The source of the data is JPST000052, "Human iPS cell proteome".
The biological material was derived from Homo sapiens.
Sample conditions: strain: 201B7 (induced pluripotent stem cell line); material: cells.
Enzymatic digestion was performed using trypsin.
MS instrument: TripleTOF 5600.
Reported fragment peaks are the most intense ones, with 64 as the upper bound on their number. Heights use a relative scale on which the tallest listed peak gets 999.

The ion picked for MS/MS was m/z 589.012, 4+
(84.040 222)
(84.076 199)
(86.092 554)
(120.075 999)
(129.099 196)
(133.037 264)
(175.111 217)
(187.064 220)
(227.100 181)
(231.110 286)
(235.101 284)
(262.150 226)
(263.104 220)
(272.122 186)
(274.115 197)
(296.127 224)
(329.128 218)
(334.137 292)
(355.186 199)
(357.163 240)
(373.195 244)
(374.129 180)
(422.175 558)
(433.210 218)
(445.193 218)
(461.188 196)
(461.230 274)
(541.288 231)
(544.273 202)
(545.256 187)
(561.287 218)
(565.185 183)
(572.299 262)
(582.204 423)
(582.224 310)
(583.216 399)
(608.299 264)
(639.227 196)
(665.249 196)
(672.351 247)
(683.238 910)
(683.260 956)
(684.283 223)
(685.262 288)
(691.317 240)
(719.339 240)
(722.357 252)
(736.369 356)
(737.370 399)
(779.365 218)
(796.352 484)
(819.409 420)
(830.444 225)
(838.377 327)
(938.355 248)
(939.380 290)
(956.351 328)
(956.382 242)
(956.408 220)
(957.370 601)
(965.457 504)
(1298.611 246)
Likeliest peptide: KPESFFTQFDAVC(cam)LTC(cam)C(cam)SR 0.99
Formula: C101H153N27O32S3; Calculated monoisotopic mass: 2352.0337 Da; Matched intensity: 33%; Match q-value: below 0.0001; Protein: SUMO-activating enzyme subunit 1 (SAE1, Q9UBE0); Residues: 118-136
Fragment matches: 262.150 (y2), 422.175 (y3), 582.204 (y4), 683.260 (y5), 796.352 (y6), 956.382 (y7), 956.408 (y15 2+), 736.369 (b6), 965.457 (b8), 1298.611 (b11), 779.365 (b13 2+), 565.185 (y4-NH3), 665.249 (y5-H2O), 938.355 (y7-H2O), 719.339 (b6-NH3), 819.409 (b7-H2O), 334.137 (internal FDA), 433.210 (internal FDAV)